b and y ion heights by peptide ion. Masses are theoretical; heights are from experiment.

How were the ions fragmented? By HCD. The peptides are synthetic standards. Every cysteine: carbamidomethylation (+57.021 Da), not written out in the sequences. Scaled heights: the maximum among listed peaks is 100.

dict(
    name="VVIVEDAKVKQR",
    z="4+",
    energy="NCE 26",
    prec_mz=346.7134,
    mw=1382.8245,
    peak_list=[
    (536.8091, 100, "y9++"),
    (487.2749, 76, "y8++"),
    (365.2401, 37, "y6++"),
    (422.7536, 34, "y7++"),
    (199.1441, 22, "b2"),
    (530.3409, 17, "y4"),
    (431.2725, 15, "y3"),
    (593.3511, 10, "y10++"),
    (243.8292, 9, "y6+++"),
    (312.2282, 9, "b3"),
    (329.7216, 9, "y5++"),
    (175.1190, 6, "y1"),
    (303.1775, 6, "y2"),
    (358.2085, 4, "y9+++"),
    (395.9032, 4, "y10+++"),
    (658.4359, 4, "y5"),
    (844.4999, 4, "y7"),
    (729.4730, 3, "y6"),
    (265.6741, 2, "y4++"),
    (411.2966, 2, "b4"),
    (282.1715, 1, "y7+++"),
    (973.5425, 1, "y8")
]
)

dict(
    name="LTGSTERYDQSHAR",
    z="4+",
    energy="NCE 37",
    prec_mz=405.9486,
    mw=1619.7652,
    peak_list=[
    (581.2734, 100, "y9++"),
    (175.1190, 98, "y1"),
    (675.3133, 78, "y11++"),
    (703.8240, 71, "y12++"),
    (470.2470, 60, "y4"),
    (631.7972, 60, "y10++"),
    (246.1561, 54, "y2"),
    (598.3056, 52, "y5"),
    (383.2150, 50, "y3"),
    (192.1111, 32, "y3++"),
    (516.7521, 29, "y8++"),
    (876.3959, 27, "y7"),
    (713.3325, 23, "y6"),
    (215.1390, 8, "b2"),
    (421.5339, 5, "y10+++"),
    (200.1067, 4, "y5+++")
]
)

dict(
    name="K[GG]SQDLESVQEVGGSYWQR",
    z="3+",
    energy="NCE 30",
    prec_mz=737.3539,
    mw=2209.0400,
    peak_list=[
    (853.3951, 100, "y7"),
    (952.4636, 32, "y8"),
    (796.3737, 27, "y6"),
    (1081.5061, 21, "y9"),
    (902.4214, 16, "b7"),
    (1001.4898, 15, "b8"),
    (815.3893, 14, "b6"),
    (686.3468, 11, "b5"),
    (573.2627, 10, "b4"),
    (489.2568, 9, "y3"),
    (629.7991, 8, "b10++"),
    (652.3202, 8, "y4"),
    (739.3522, 8, "y5"),
    (1209.5647, 8, "y10"),
    (175.1190, 6, "y1"),
    (303.1775, 5, "y2"),
    (565.2778, 5, "b9++"),
    (1258.5909, 5, "b10"),
    (458.2358, 4, "b3"),
    (1129.5483, 4, "b9"),
    (451.7143, 3, "b7++"),
    (330.1772, 2, "b2"),
    (476.7354, 2, "y8++"),
    (501.2485, 2, "b8++"),
    (343.6770, 1, "b5++"),
    (408.1983, 1, "b6++")
]
)

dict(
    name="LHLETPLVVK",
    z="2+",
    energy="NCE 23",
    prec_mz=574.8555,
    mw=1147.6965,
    peak_list=[
    (898.5608, 100, "y8"),
    (251.1503, 72, "b2"),
    (518.3135, 52, "y9++"),
    (785.4767, 29, "y7"),
    (364.2343, 21, "b3"),
    (903.5298, 12, "b8"),
    (656.4341, 9, "y6"),
    (246.1812, 8, "y2"),
    (1002.5983, 7, "b9"),
    (147.1128, 6, "y1"),
    (493.2769, 6, "b4"),
    (555.3865, 5, "y5"),
    (594.3246, 4, "b5"),
    (804.4614, 4, "b7"),
    (452.2686, 3, "b8++"),
    (501.8028, 1, "b9++")
]
)

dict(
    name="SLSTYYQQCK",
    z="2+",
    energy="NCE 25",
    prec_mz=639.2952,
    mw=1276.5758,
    peak_list=[
    (1077.4669, 100, "y8"),
    (201.1234, 99, "b2"),
    (726.3239, 72, "y5"),
    (889.3873, 49, "y6"),
    (990.4349, 34, "y7"),
    (539.2371, 29, "y8++"),
    (563.2606, 26, "y4"),
    (288.1554, 25, "b3"),
    (307.1435, 20, "y2"),
    (435.2020, 18, "y3"),
    (445.1973, 16, "y6++"),
    (147.1128, 10, "y1"),
    (495.7211, 8, "y7++"),
    (389.2031, 4, "b4"),
    (552.2664, 4, "b5"),
    (595.7792, 2, "y9++")
]
)

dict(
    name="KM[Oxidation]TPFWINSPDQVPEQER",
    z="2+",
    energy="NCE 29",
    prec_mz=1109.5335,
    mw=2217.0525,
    peak_list=[
    (658.3155, 100, "y5"),
    (1298.5972, 80, "y11"),
    (1097.5222, 53, "y9"),
    (885.4424, 47, "y7"),
    (1411.6812, 40, "y12"),
    (1841.8817, 40, "y15"),
    (1184.5542, 33, "y10"),
    (921.4445, 27, "y15++"),
    (1597.7605, 27, "y13"),
    (377.1853, 20, "b3"),
    (1560.7516, 20, "b13"),
    (175.1190, 13, "y1"),
    (432.2201, 13, "y3"),
    (757.3839, 13, "y6"),
    (807.3858, 13, "b6"),
    (920.4698, 13, "b7"),
    (971.9683, 13, "y16++"),
    (1034.5128, 13, "b8"),
    (1045.4860, 13, "y17++"),
    (1121.5448, 13, "b9"),
    (1333.6245, 13, "b11"),
    (1942.9293, 13, "y16"),
    (276.1376, 7, "b2"),
    (304.1616, 7, "y2"),
    (1000.4694, 7, "y8")
]
)

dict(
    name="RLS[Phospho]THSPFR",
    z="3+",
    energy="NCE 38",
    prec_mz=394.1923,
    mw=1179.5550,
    peak_list=[
    (419.2401, 100, "y3"),
    (506.2722, 82, "y4"),
    (175.1190, 75, "y1"),
    (270.1924, 38, "b2"),
    (322.1874, 29, "y2"),
    (210.1237, 13, "y3++"),
    (643.3311, 4, "y5")
]
)

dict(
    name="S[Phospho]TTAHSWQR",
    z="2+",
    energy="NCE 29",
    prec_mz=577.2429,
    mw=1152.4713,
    peak_list=[
    (576.2889, 100, "y4"),
    (713.3478, 91, "y5"),
    (784.3849, 44, "y6"),
    (357.1775, 40, "y5++"),
    (443.2199, 29, "y7++"),
    (489.2568, 26, "y3"),
    (175.1190, 24, "y1"),
    (493.7438, 22, "y8++"),
    (392.6961, 19, "y6++"),
    (885.4326, 13, "y7"),
    (303.1775, 10, "y2"),
    (578.1970, 8, "b5"),
    (269.0533, 5, "b2"),
    (370.1010, 5, "b3")
]
)

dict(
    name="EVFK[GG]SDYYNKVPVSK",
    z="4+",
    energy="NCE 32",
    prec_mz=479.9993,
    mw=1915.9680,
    peak_list=[
    (430.2660, 100, "y4"),
    (234.1448, 49, "y2"),
    (650.3326, 26, "y11++"),
    (529.3344, 20, "y5"),
    (549.3031, 20, "y9++"),
    (771.4723, 16, "y7"),
    (147.1128, 14, "y1"),
    (467.7715, 13, "y8++"),
    (606.8166, 10, "y10++"),
    (215.6366, 9, "y4++"),
    (657.4294, 9, "y6"),
    (333.2133, 8, "y3"),
    (386.2398, 7, "y7++"),
    (229.1183, 6, "b2"),
    (934.5356, 6, "y8"),
    (563.6263, 5, "y13+++"),
    (329.2183, 2, "y6++"),
    (514.6035, 2, "y12+++"),
    (705.3566, 1, "b5"),
    (1097.5990, 1, "y9")
]
)